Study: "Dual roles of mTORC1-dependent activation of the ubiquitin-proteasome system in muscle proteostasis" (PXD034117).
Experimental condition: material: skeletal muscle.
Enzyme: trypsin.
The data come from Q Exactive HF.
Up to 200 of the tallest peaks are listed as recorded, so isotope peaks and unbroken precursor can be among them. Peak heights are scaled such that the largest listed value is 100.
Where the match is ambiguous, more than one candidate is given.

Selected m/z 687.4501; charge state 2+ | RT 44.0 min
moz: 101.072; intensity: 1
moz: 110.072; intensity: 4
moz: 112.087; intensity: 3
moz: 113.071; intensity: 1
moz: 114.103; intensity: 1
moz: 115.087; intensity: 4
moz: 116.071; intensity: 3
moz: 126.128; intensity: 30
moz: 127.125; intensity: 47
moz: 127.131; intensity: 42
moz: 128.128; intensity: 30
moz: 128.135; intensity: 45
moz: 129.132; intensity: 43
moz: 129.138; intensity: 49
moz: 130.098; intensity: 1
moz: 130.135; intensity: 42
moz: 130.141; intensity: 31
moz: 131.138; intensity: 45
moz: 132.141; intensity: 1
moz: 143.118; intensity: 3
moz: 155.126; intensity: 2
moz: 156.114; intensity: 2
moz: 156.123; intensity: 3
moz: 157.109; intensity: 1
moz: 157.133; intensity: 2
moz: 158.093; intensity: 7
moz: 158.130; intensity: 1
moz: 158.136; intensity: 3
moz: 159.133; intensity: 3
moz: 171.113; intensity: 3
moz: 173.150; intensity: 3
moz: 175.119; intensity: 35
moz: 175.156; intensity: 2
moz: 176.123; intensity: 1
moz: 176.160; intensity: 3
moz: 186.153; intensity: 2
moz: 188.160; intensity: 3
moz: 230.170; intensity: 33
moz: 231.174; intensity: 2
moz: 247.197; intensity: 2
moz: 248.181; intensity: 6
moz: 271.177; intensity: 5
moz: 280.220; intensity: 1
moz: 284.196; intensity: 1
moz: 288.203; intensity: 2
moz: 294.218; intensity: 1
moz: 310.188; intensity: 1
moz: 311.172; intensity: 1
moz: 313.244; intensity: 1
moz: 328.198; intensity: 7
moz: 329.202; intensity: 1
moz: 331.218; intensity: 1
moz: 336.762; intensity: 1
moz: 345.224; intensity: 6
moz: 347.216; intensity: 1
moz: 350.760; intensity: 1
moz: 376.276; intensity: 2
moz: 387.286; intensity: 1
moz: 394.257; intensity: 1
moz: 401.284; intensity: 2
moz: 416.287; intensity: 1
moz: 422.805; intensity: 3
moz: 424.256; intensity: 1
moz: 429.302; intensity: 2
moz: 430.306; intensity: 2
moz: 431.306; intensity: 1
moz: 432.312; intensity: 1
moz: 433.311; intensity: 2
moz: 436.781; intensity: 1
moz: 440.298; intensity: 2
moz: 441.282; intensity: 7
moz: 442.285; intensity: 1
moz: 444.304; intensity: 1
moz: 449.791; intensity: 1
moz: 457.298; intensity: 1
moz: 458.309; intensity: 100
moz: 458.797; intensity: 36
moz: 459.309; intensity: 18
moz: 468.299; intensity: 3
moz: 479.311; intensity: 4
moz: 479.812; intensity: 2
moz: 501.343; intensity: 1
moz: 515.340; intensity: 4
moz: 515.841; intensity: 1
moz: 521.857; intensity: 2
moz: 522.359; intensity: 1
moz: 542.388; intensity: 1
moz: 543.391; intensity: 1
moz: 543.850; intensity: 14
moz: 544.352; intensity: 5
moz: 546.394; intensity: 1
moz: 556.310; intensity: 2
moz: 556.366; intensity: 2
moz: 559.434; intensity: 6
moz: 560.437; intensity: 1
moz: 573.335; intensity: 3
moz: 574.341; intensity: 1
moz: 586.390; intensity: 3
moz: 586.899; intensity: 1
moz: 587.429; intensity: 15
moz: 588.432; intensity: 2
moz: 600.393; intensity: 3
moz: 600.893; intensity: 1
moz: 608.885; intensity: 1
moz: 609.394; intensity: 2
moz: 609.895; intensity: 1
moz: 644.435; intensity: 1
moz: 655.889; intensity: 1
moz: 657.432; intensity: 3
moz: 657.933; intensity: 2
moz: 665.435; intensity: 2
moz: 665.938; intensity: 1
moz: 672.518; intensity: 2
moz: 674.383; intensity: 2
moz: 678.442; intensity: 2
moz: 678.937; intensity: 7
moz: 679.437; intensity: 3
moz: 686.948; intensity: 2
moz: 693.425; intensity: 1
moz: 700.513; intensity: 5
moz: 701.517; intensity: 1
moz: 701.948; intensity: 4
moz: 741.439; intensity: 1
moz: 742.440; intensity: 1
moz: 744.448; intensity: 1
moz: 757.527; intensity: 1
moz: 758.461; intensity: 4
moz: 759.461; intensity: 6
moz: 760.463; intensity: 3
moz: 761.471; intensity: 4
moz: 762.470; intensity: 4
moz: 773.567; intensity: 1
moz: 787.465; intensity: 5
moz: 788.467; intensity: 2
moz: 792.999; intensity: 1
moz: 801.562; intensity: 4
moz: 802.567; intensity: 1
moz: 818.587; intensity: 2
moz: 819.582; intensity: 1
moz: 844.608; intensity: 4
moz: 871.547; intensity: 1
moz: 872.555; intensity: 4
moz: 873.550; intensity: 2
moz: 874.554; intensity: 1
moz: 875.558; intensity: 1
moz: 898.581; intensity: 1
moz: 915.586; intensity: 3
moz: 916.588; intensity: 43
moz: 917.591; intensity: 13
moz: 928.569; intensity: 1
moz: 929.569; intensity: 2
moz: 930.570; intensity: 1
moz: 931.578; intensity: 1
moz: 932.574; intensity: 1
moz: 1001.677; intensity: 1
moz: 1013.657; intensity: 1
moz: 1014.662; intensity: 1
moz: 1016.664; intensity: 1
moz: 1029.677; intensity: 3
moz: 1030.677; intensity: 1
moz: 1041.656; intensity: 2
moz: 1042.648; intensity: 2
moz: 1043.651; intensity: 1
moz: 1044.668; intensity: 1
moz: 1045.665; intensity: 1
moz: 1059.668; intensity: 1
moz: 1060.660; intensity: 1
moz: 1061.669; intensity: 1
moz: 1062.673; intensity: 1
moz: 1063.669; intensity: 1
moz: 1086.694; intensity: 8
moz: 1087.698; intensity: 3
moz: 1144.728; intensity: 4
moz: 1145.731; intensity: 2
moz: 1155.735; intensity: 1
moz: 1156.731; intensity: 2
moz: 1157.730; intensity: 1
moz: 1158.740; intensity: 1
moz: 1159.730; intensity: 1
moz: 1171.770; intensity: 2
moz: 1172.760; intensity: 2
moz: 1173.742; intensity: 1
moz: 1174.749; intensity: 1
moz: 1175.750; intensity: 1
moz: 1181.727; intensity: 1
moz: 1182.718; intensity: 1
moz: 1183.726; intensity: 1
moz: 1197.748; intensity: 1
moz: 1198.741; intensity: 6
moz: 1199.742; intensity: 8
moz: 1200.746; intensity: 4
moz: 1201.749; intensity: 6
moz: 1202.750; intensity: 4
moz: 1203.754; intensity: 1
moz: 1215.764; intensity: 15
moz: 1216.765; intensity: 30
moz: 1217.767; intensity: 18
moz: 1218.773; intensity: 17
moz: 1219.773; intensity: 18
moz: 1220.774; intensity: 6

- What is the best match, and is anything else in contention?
  [TMT6plex]-K[TMT6plex]LTDIGIR
Confidence: 0.99

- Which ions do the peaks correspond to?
  112.087 = imm. R-NH3; 126.128 = tag reporter; 127.125 = tag reporter; 127.131 = tag reporter; 128.128 = tag reporter; 128.135 = tag reporter; 129.132 = tag reporter; 129.138 = tag reporter; 130.135 = tag reporter; 130.141 = tag reporter; 131.138 = tag reporter; 132.141 = tag reporter isotope; 143.118 = int(IG-CO); 157.109 = y1-H2O; 158.093 = y1-NH3; 171.113 = int(IG); 175.119 = y1; 176.123 = y1 isotope; 230.170 = whole tag; 231.174 = whole tag isotope; 271.177 = y2-NH3; 284.196 = int(IGI); 288.203 = y2; 328.198 = y3-NH3; 329.202 = y3-NH3 isotope; 345.224 = y3; 440.298 = y4-H2O; 441.282 = y4-NH3; 442.285 = y4-NH3 isotope; 449.791 = b4-H2O 2+; 458.309 = y4; 458.797 = b4 2+; 459.309 = y4 isotope; 515.340 = b5 2+; 515.841 = b5 2+ isotope; 543.850 = b6 2+; 544.352 = b6 2+ isotope; 556.310 = y5-NH3; 559.434 = a1; 560.437 = a1 isotope; 573.335 = y5; 574.341 = y5 isotope; 587.429 = b1; 588.432 = b1 isotope; 600.393 = b7 2+; 600.893 = b7 2+ isotope; 672.518 = a2; 674.383 = y6; 678.442 = prec-H2O 2+; 678.937 = prec-NH3 2+; 679.437 = prec-NH3 2+ isotope; 700.513 = b2; 701.517 = b2 isotope; 773.567 = a3; 787.465 = y7; 788.467 = y7 isotope; 801.562 = b3; 802.567 = b3 isotope; 898.581 = b4-H2O; 916.588 = b4; 917.591 = b4 isotope; 1001.677 = a5; 1029.677 = b5; 1030.677 = b5 isotope; 1086.694 = b6; 1087.698 = b6 isotope

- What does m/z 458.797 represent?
  m/z 458.797 corresponds to b4 2+, i.e. the first 4 residues (KLTD), charge 2+.

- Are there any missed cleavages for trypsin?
  1: after K1.

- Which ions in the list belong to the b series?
  b1, b2, b3, b4, b5, b6 and b7.

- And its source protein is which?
  Long-chain specific acyl-CoA dehydrogenase, mitochondrial (Acadl, A0A0R4J083), residues 43 to 50.